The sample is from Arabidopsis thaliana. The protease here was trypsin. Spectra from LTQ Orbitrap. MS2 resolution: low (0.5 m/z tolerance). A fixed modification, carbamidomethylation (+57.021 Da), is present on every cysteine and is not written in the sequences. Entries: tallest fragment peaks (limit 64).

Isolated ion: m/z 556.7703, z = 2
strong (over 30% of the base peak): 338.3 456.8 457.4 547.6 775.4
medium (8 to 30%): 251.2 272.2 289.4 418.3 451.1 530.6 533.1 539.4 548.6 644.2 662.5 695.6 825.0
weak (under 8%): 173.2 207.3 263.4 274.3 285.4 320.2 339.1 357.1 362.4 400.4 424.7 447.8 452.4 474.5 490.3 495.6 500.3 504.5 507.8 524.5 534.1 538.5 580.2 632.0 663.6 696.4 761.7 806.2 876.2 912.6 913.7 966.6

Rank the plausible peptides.
  LSHLEDENR, secure

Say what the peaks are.
456.8 → y7++
547.6 → parent-H2O++
338.3 → b3
775.4 → y6
662.5 → y5
289.4 → y2
418.3 → y3
533.1 → y4
695.6 → b6
644.2 → y5-H2O
451.1 → b4
272.2 → y2-NH3
320.2 → b3-H2O
912.6 → y7
696.4 → b6 isotope
663.6 → y5 isotope
173.2 → a2

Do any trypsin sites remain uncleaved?
None present.

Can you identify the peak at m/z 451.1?
m/z: 451.1 | Ion: b4 | Description: the first 4 residues (LSHL), charge 1+